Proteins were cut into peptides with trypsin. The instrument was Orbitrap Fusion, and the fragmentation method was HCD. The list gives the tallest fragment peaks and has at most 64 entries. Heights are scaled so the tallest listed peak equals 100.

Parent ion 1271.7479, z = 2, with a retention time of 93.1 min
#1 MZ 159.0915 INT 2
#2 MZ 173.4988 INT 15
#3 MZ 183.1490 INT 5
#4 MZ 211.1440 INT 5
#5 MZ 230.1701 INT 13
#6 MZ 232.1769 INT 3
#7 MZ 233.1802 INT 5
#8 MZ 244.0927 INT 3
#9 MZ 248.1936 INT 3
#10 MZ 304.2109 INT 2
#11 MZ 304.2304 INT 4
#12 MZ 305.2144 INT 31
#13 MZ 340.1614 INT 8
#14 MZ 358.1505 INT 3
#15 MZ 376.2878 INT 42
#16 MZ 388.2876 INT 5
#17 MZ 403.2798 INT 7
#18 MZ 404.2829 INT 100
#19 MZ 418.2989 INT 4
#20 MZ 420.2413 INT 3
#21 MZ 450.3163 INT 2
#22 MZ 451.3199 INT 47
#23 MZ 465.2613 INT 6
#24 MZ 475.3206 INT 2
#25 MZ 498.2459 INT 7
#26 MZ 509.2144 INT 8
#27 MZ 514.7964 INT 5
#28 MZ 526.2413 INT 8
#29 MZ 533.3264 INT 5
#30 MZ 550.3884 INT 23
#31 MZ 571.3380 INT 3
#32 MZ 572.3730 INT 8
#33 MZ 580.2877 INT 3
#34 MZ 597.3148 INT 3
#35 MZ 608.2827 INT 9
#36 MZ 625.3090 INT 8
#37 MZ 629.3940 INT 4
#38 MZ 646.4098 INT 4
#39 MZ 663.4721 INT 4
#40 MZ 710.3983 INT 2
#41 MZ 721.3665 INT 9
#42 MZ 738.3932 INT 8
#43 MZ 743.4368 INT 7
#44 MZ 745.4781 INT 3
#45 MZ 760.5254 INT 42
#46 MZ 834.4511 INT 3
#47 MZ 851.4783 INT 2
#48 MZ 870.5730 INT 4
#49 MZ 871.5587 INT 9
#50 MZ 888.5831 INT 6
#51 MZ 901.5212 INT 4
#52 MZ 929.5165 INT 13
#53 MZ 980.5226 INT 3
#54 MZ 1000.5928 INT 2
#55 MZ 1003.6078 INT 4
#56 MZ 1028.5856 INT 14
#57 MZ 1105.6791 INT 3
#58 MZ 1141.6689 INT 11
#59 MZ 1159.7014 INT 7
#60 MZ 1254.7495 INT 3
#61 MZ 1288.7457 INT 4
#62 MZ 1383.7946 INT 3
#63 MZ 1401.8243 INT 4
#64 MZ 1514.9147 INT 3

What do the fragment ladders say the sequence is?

Precursor: m/z 1271.7479; charge: 2+; neutral mass: 2541.481 Da.

Reading from the C-terminal end, the y series starts at water plus a proton (19.018):
y1 451.3199: +432.3021 = K(+304.21)
y2 550.3884: +99.0685 = V
y3 663.4721: +113.0837 = L/I
y4 760.5254: +97.0533 = P
y5 888.5831: +128.0577 = Q
y6 1003.6078: +115.0247 = D
y 1159.7014: +156.0936 = a gap consistent with R, or G + V
y 1288.7457: +129.0443 = E
y 1401.8243: +113.0786 = L/I
y 1514.9147: +113.0904 = L/I
Delta (MH+ - last y): 1027.57 = a gap that this step does not resolve

Reading from the N-terminal end, the b series starts at a proton (1.007):
b1 404.2829: +403.2756 = V with the terminal +304.21
b3 572.3730: +168.0901 = a gap consistent with A + P
b4 629.3940: +57.0210 = G
b5 743.4368: +114.0428 = N
b6 929.5165: +186.0797 = W
b7 1028.5856: +99.0691 = V
b8 1141.6689: +113.0833 = L/I
b9 1254.7495: +113.0806 = L/I
b10 1383.7946: +129.0451 = E

Putting the steps together: (+304.21)-V(168.0901 Da)GNWVLLE(156.0936 Da)DQPLVK(+304.21). This is not a full sequence. Each L may be isoleucine.

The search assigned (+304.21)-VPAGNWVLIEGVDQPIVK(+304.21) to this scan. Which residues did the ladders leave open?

168.0901 Da is PA, whose residues add up to 168.090.
156.0936 Da is GV, whose residues add up to 156.090.
Peptide mass: 2541.482 Da (calculated).

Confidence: 99%
Labelled peaks: imm(W) (159.09), int(PI-CO) (183.15), int(PI) (211.14), int(DQ) (244.09), whole tag (305.21), int(PAGN) (340.16), int(GNW) (358.15), a1+ (376.29), b1+ (404.28), y1+ (451.32), int(PAGNW) (526.24), y2+ (550.39), b3+ (572.37), int(PAGNWV) (625.31), b4+ (629.39), y3+ (663.47), b5+ (743.44), y4+ (760.53), y5-NH3+ (871.56), y5+ (888.58), a6+ (901.52), b6+ (929.52), a7+ (1000.59), y6+ (1003.61), b7+ (1028.59), b8+ (1141.67), y8+ (1159.70), b9+ (1254.75), y9+ (1288.75), b10+ (1383.79), y10+ (1401.82), y11+ (1514.91)